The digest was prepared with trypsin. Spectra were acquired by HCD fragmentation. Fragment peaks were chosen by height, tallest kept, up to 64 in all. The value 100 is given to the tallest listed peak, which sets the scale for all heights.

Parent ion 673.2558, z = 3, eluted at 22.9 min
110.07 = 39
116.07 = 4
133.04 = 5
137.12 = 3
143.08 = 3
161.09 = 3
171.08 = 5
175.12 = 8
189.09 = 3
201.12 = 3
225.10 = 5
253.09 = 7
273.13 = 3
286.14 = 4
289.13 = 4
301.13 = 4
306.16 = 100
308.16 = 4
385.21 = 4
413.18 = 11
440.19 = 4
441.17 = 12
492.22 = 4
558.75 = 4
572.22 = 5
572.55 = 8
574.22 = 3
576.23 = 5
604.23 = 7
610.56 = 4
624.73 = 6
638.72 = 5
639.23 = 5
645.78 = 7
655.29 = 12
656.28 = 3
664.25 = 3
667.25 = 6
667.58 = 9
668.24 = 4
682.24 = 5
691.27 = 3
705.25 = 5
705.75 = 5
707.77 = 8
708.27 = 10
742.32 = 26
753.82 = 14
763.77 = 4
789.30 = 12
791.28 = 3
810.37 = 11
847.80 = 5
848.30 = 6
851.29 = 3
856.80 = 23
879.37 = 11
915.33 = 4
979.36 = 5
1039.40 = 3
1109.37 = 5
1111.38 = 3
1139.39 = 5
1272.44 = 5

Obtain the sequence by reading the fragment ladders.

Charge 3+ and m/z 673.2558 put the neutral mass of the precursor at 2016.746 Da.

The y-ion series, read from the C-terminus, with a start of 19.018 (water plus a proton):
y1 175.12: +156.10 = R
y2 306.16: +131.04 = M
y? 492.22: +186.06 = a mass that would fit W, or A + D, or E + G
y? 655.29: +163.07 = Y
y? 742.32: +87.03 = S
y? 879.37: +137.05 = H
y? 1039.40: +160.03 = C(+57.02)
Intact peptide (MH+) less the final y ion: 978.35 = a stretch of undetermined residues

For the b series, read from the N-terminus and start from a proton (1.007):
b2 189.09: +188.08 = a mass that would fit S + T
b4 441.17: +252.08 = a mass that would fit D + H
b5 604.23: +163.06 = Y
b6 691.27: +87.04 = S
b7 851.29: +160.02 = C(+57.02)
b8 979.36: +128.07 = Q
b9 1139.39: +160.03 = C(+57.02)

Partial sequence: <gap 188.08><gap 252.08>YSC(+57.02)QC(+57.02)HSY<gap 186.06>MR.

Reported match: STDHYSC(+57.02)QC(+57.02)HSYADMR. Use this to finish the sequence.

ST accounts for the 188.08 gap (calc. 188.080).
DH accounts for the 252.08 gap (calc. 252.086).
AD accounts for the 186.06 gap (calc. 186.064).
Peptide mass: 2016.751 Da (calculated).

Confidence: 99%
Assignments: {"110.07": "imm H", "133.04": "imm C(cam)", "161.09": "a2", "171.08": "b2-H2O", "175.12": "y1", "189.09": "b2", "225.10": "internal-HS", "253.09": "internal-DH", "273.13": "internal-HY-CO", "289.13": "y2-NH3", "301.13": "internal-HY", "306.16": "y2", "413.18": "a4", "440.19": "y7(2+)", "441.17": "b4", "492.22": "y4", "572.22": "y13(3+)", "572.55": "y13(3+) iso1", "576.23": "a5", "604.23": "b5", "610.56": "y14(3+)", "638.72": "b10(2+)", "639.23": "b10(2+) iso1", "655.29": "y5", "664.25": "y10(2+)", "667.25": "prec-H2O(3+)", "667.58": "prec-NH3(3+)", "682.24": "b11(2+)", "691.27": "b6", "707.77": "y11(2+)", "708.27": "y11(2+) iso1", "742.32": "y6", "763.77": "b12(2+)", "789.30": "y12(2+)", "847.80": "b14-H2O(2+)", "848.30": "b14-NH3(2+)", "851.29": "b7", "856.80": "b14(2+)", "879.37": "y7", "915.33": "y14(2+)", "979.36": "b8", "1039.40": "y8", "1139.39": "b9"}